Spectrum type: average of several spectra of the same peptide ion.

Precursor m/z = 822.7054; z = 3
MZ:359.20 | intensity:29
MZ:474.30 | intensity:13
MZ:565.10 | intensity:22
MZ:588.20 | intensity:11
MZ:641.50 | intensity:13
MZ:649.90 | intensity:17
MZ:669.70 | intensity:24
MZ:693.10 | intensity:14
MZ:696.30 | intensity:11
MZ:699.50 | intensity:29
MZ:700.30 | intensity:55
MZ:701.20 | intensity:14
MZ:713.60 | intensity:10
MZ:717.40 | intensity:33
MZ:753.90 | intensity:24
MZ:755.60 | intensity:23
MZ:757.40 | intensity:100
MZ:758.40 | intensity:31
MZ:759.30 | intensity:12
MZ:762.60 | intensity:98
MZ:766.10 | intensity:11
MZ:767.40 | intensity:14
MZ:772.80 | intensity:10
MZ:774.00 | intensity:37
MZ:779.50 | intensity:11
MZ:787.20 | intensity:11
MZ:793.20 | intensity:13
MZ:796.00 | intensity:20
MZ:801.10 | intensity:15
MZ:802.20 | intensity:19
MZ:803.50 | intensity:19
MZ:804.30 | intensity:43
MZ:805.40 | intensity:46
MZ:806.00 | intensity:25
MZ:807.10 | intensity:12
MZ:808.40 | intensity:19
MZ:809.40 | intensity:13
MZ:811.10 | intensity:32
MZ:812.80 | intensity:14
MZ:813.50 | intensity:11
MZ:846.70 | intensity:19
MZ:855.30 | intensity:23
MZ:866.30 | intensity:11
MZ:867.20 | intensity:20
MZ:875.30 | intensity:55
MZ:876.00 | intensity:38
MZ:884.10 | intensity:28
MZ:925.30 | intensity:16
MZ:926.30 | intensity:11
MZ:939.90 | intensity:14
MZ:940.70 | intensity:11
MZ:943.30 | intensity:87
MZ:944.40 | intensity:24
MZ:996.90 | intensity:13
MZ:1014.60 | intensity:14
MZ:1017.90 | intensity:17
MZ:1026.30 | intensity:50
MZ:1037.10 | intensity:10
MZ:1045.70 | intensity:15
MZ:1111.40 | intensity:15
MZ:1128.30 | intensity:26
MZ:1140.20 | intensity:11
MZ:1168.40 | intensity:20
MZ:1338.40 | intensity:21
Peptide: SGTGIGDEPEPQGLNGEAGPEDPSR, firm, 99%
Formula: C100H156N30O43
Explained intensity: 58%
Bond coverage: 12 of 24
Protein: Protein phosphatase 1G (Ppm1g, F1LNI5)
Order not fixed by the main ion series: S1-I5, G6-D7, P9-E10, P11-Q12, G13-L14, E17-A18, P20-E21, P23-R25
Fragment matches:
MZ:359.20 | intensity:29 | annotation:y(3)
MZ:474.30 | intensity:13 | annotation:y(4)
MZ:565.10 | intensity:22 | annotation:?
MZ:588.20 | intensity:11 | annotation:b(7)
MZ:641.50 | intensity:13 | annotation:?
MZ:649.90 | intensity:17 | annotation:y(13)++
MZ:669.70 | intensity:24 | annotation:b(14)++
MZ:693.10 | intensity:14 | annotation:?
MZ:696.30 | intensity:11 | annotation:?
MZ:699.50 | intensity:29 | annotation:?
MZ:700.30 | intensity:55 | annotation:y(6)
MZ:701.20 | intensity:14 | annotation:y(6) M+1
MZ:713.60 | intensity:10 | annotation:?
MZ:717.40 | intensity:33 | annotation:b(8)
MZ:753.90 | intensity:24 | annotation:?
MZ:755.60 | intensity:23 | annotation:b(16)++
MZ:757.40 | intensity:100 | annotation:y(7)
MZ:758.40 | intensity:31 | annotation:y(7) M+1
MZ:759.30 | intensity:12 | annotation:?
MZ:762.60 | intensity:98 | annotation:y(15)++
MZ:766.10 | intensity:11 | annotation:?
MZ:767.40 | intensity:14 | annotation:?
MZ:772.80 | intensity:10 | annotation:?
MZ:774.00 | intensity:37 | annotation:?
MZ:779.50 | intensity:11 | annotation:?
MZ:787.20 | intensity:11 | annotation:?
MZ:793.20 | intensity:13 | annotation:?
MZ:796.00 | intensity:20 | annotation:?
MZ:801.10 | intensity:15 | annotation:?
MZ:802.20 | intensity:19 | annotation:?
MZ:803.50 | intensity:19 | annotation:?
MZ:804.30 | intensity:43 | annotation:?
MZ:805.40 | intensity:46 | annotation:?
MZ:806.00 | intensity:25 | annotation:?
MZ:807.10 | intensity:12 | annotation:?
MZ:808.40 | intensity:19 | annotation:?
MZ:809.40 | intensity:13 | annotation:?
MZ:811.10 | intensity:32 | annotation:b(17)-H2O++
MZ:812.80 | intensity:14 | annotation:?
MZ:813.50 | intensity:11 | annotation:?
MZ:846.70 | intensity:19 | annotation:?
MZ:855.30 | intensity:23 | annotation:b(18)++
MZ:866.30 | intensity:11 | annotation:?
MZ:867.20 | intensity:20 | annotation:?
MZ:875.30 | intensity:55 | annotation:y(17)++
MZ:876.00 | intensity:38 | annotation:?
MZ:884.10 | intensity:28 | annotation:b(19)++
MZ:925.30 | intensity:16 | annotation:b(10)-H2O
MZ:926.30 | intensity:11 | annotation:b(10)-H2O M+1
MZ:939.90 | intensity:14 | annotation:y(18)++
MZ:940.70 | intensity:11 | annotation:?
MZ:943.30 | intensity:87 | annotation:b(10)
MZ:944.40 | intensity:24 | annotation:b(10) M+1
MZ:996.90 | intensity:13 | annotation:b(21)++
MZ:1014.60 | intensity:14 | annotation:y(10)
MZ:1017.90 | intensity:17 | annotation:?
MZ:1026.30 | intensity:50 | annotation:y(20)++
MZ:1037.10 | intensity:10 | annotation:?
MZ:1045.70 | intensity:15 | annotation:?
MZ:1111.40 | intensity:15 | annotation:y(11)-NH3 or y(22)++
MZ:1128.30 | intensity:26 | annotation:y(11)
MZ:1140.20 | intensity:11 | annotation:?
MZ:1168.40 | intensity:20 | annotation:b(12)
MZ:1338.40 | intensity:21 | annotation:b(14)

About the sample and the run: organism=Rattus norvegicus. Ion dissociation was performed by CID. Fragment tolerance: 0.5 m/z.